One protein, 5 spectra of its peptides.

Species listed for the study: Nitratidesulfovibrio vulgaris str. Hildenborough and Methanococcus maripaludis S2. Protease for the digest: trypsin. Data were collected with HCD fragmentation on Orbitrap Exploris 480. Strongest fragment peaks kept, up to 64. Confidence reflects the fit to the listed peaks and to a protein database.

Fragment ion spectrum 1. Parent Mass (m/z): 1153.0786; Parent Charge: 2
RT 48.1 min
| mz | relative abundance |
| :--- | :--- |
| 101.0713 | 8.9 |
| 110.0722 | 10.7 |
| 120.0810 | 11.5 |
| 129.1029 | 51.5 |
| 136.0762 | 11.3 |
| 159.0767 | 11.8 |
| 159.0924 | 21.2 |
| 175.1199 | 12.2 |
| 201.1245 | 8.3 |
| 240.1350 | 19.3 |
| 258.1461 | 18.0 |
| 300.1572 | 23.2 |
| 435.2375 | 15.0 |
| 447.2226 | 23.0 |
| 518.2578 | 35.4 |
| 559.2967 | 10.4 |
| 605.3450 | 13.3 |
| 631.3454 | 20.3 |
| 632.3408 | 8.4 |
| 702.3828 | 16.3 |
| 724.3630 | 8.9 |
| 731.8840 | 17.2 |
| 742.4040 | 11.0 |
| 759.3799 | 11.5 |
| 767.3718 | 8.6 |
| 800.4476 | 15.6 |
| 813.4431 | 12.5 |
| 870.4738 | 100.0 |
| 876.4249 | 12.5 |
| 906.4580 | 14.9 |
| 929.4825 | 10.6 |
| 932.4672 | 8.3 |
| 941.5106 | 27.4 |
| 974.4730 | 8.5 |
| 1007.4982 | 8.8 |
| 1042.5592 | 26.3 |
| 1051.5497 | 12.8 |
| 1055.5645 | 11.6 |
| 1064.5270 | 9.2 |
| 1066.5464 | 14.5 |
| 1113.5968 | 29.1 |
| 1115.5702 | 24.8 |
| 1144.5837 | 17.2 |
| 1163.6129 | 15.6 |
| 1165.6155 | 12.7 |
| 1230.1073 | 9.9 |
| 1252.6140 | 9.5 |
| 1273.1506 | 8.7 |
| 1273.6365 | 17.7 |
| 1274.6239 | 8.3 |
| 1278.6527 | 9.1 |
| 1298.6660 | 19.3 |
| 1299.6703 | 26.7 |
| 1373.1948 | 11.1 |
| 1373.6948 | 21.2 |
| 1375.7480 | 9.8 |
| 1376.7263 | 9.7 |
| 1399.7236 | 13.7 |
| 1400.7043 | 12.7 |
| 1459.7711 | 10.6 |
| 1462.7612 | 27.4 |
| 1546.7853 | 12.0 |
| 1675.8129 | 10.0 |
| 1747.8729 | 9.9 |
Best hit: MKDALAEFTGWLEAHGLPYR (prob. 0.99)
Labelled peaks: 110.07 imm(H); 120.08 imm(F); 136.08 imm(Y); 159.09 imm(W); 175.12 y1; 435.24 y3; 559.30 b5; 605.35 y5; 742.40 y6; 759.38 b7; 813.44 y7; 906.46 b8; 1007.50 b9; 1055.56 y9; 1064.53 b10; 1144.58 prec-NH3^2; 1298.67 y11; 1299.67 y11 13C; 1399.72 y12; 1546.79 y13; 1675.81 y14
Likely co-fragmented peptide: DALLKESEQMAYNDAAFVPLHWEPLSWAAR (3+), giving 300.16 b3; 800.45 y7; 1115.57 y9; 1462.76 y12

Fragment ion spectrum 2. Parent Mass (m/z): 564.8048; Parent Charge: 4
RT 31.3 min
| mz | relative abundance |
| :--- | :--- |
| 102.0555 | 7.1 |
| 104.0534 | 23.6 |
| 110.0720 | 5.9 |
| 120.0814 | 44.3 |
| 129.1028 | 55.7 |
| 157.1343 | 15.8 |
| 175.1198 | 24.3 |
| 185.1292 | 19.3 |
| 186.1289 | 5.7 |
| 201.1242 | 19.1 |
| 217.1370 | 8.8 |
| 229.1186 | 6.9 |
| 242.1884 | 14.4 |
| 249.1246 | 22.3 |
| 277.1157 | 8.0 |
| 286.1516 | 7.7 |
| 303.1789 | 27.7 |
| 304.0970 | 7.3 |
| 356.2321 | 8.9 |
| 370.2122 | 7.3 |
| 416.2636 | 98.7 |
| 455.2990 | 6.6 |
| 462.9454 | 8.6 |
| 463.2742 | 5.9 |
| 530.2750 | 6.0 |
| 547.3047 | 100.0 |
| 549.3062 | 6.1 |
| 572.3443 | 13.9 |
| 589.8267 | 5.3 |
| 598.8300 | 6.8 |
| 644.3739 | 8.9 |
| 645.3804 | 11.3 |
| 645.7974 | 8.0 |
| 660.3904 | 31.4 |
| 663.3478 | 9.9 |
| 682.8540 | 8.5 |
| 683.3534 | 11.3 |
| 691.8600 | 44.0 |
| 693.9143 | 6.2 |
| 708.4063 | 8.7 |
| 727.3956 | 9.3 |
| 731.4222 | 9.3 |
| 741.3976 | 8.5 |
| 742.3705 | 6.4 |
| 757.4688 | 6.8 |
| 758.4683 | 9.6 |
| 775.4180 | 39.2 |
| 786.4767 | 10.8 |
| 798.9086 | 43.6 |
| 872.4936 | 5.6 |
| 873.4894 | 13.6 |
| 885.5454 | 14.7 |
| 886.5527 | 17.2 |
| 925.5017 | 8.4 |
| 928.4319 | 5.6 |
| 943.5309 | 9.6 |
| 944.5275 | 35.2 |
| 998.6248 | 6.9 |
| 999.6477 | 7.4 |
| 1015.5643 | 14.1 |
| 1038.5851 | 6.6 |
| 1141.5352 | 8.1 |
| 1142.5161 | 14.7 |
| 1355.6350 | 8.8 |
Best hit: LKNVFEGHIGTEGVDLMLQR (prob. 0.99)
Labelled peaks: 102.06 imm(E); 104.05 imm(M); 110.07 imm(H); 120.08 imm(F); 175.12 y1; 201.12 int. DL-CO; 229.12 int. DL; 242.19 b2; 286.15 y2-NH3; 303.18 y2; 356.23 b3; 416.26 y3; 455.30 b4; 530.28 y4-NH3; 547.30 y4; 589.83 b11-H2O^2; 598.83 b11^2; 660.39 y5; 663.35 b12^2; 682.85 b13-H2O^2; 683.35 b13-NH3^2; 691.86 b13^2; 731.42 b6; 741.40 b14^2; 775.42 y6; 798.91 b15^2; 925.50 b8; 1038.59 b9

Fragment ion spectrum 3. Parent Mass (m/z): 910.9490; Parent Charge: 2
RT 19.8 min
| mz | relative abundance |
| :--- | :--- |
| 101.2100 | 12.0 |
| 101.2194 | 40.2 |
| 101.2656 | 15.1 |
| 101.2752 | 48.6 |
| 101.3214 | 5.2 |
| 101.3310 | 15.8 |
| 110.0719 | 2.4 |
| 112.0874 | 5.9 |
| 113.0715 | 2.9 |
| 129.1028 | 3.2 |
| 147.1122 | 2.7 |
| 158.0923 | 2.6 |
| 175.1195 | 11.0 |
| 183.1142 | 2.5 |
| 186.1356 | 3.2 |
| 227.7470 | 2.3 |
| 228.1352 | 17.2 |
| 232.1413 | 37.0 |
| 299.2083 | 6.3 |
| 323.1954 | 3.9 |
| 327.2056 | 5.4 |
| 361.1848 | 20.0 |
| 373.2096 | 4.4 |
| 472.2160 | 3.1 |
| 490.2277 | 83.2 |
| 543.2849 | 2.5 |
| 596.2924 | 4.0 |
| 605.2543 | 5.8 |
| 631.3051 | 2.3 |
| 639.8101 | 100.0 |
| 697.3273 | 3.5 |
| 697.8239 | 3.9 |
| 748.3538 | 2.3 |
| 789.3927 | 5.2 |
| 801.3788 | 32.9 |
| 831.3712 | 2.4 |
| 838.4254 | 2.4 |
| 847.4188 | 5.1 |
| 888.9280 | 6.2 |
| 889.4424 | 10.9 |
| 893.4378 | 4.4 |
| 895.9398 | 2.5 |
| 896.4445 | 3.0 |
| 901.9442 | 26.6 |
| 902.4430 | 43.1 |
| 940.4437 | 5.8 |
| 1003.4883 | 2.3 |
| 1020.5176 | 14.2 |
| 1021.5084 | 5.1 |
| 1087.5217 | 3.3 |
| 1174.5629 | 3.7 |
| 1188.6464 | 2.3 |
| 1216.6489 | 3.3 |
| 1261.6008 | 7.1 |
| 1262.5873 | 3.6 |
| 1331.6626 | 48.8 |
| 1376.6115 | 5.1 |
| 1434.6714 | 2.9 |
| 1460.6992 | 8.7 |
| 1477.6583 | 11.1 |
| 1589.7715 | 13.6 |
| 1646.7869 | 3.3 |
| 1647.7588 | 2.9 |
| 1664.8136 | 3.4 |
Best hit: AGVVTDSSFRPVDEEGR (prob. 0.99)
Labelled peaks: 112.09 imm(R-NH3); 158.09 y1-NH3; 175.12 y1; 228.14 b3; 232.14 y2; 299.21 a4; 327.21 b4; 361.18 y3; 472.22 y4-H2O; 490.23 y4; 543.28 b6; 596.29 y10^2; 605.25 y5; 631.31 y11-NH3^2; 639.81 y11^2; 697.33 y12^2; 697.82 y12^2 13C; 801.38 y7; 901.94 prec-H2O^2; 902.44 prec-NH3^2; 940.44 y8-NH3; 1003.49 b10-NH3; 1020.52 b10; 1087.52 y9-NH3; 1174.56 y10-NH3; 1188.65 a12; 1216.65 b12; 1261.60 y11-NH3; 1331.66 b13; 1376.61 y12-NH3; 1460.70 b14; 1477.66 y13-NH3; 1589.77 b15; 1646.79 b16

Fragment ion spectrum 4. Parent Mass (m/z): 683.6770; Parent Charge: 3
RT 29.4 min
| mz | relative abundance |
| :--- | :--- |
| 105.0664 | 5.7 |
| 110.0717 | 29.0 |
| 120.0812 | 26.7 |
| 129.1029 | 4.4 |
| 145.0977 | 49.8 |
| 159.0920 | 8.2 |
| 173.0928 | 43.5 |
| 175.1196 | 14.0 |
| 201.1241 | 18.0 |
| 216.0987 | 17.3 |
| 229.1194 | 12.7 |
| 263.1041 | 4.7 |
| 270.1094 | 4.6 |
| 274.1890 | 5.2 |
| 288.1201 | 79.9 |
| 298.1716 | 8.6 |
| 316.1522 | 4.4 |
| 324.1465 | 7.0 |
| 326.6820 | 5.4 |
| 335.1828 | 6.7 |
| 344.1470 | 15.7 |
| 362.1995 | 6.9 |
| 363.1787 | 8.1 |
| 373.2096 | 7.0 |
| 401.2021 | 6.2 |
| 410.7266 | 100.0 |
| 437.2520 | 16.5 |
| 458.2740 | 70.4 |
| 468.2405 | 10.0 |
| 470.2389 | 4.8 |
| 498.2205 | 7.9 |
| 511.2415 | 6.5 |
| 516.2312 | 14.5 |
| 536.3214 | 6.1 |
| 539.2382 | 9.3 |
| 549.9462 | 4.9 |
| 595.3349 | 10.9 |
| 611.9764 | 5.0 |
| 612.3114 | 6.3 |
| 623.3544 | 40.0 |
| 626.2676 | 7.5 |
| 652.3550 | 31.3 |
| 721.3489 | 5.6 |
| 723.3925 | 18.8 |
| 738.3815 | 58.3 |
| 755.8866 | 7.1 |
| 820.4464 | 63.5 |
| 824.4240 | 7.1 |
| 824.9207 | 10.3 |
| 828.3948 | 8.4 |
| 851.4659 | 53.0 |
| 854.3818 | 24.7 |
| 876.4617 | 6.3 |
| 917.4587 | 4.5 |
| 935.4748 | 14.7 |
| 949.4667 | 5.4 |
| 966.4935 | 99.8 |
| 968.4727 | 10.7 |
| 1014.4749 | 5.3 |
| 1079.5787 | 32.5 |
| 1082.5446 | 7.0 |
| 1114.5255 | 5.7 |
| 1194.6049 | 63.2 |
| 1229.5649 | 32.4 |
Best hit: SQWHSLDLFDPAGHPVSR (prob. 0.99)
Labelled peaks: 110.07 imm(H); 120.08 imm(F); 159.09 imm(W); 175.12 y1; 201.12 int. SL; 216.10 b2; 229.12 int. LD; 263.10 int. FD; 298.17 y5^2; 316.15 int. SLD; 324.15 int. WH; 326.68 y6^2; 362.20 y7^2; 363.18 int. PAGH; 410.73 y8^2; 458.27 y4; 468.24 y9^2; 511.24 a4; 539.24 b4; 549.95 y15^3; 595.33 y5; 611.98 y16^3; 612.31 y16^3 13C; 626.27 b5; 652.36 y6; 721.35 b6-H2O; 723.39 y7; 755.89 y14^2; 820.45 y8; 824.42 y15^2; 824.92 y15^2 13C; 854.38 b7; 917.46 y16^2; 935.47 y9; 1082.54 y10; 1229.56 b10
Likely co-fragmented peptide: TADLDLDSVYVR (2+), giving 173.09 b2; 274.19 y2; 288.12 b3; 401.20 b4; 437.25 y3; 516.23 b5; 536.32 y4; 623.35 y5; 738.38 y6; 851.47 y7; 966.49 y8; 1079.58 y9; 1194.60 y10

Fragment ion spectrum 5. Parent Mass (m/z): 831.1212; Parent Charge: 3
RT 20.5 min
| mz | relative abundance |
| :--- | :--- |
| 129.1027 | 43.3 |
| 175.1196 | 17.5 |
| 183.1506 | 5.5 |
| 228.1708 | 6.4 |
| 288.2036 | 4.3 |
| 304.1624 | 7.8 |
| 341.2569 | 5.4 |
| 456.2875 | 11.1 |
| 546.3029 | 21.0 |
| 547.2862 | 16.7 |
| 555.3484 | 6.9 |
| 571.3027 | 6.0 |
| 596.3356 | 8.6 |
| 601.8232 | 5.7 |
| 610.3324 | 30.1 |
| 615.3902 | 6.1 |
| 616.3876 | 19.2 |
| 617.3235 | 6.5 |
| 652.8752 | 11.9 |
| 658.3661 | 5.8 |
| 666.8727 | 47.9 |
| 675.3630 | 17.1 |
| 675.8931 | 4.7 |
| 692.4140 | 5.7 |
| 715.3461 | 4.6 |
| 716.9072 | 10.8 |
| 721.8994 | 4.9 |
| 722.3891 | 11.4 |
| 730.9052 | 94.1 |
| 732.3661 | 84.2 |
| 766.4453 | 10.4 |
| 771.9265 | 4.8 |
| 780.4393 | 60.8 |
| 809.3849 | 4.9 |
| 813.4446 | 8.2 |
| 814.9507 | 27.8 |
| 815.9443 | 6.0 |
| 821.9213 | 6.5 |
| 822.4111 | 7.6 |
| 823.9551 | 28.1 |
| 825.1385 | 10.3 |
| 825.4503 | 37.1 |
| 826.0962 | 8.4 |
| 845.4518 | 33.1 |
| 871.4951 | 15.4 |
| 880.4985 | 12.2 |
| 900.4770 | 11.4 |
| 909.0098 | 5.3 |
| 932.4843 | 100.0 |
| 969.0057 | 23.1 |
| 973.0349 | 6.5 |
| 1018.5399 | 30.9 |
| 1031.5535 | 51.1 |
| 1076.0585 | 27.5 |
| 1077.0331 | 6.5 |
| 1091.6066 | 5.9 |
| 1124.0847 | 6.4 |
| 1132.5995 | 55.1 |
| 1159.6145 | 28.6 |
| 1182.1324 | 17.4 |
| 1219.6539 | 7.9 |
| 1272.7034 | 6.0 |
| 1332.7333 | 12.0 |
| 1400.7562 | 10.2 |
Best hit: KVLDVHRQDGALQVSIGQGSVER (prob. 0.99)
Labelled peaks: 175.12 y1; 228.17 b2; 304.16 y2; 341.26 b3; 456.29 b4; 546.30 b9^2; 547.29 y5; 555.35 b5; 571.30 y11-H2O^2; 601.82 b11-NH3^2; 610.33 b11^2; 658.37 b12-NH3^2; 666.87 b12^2; 692.41 b6; 715.35 y7-NH3; 721.90 b13-H2O^2; 722.39 b13-NH3^2; 730.91 b13^2; 732.37 y7; 771.93 b14-NH3^2; 780.44 b14^2; 814.95 b15-H2O^2; 823.96 b15^2; 825.45 prec-NH3^3; 845.45 y8; 871.50 b16-H2O^2; 880.50 b16^2; 900.48 y17^2; 909.01 b17^2; 932.48 y9; 969.01 y18^2; 973.03 b18^2; 1018.54 y19^2; 1031.55 y10; 1076.06 y20^2; 1091.61 b9; 1124.08 y21-NH3^2; 1132.60 y21^2; 1159.61 y11; 1182.13 y22^2; 1219.65 b11; 1272.70 y12; 1332.73 b12; 1400.76 y14

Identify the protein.
Anaerobic glycerol-3-phosphate dehydrogenase, B subunit, putative (DVU_1939, Q72AQ3, Nitratidesulfovibrio vulgaris).

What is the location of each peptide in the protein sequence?
MKDALAEFTGWLEAHGLPYR (90-109), LKNVFEGHIGTEGVDLMLQR (263-282), KVLDVHRQDGALQVSIGQGSVER (283-305), SQWHSLDLFDPAGHPVSR (347-364), AGVVTDSSFRPVDEEGR (365-381).

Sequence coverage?
The covered part amounts to 98 of 427 residues (23%).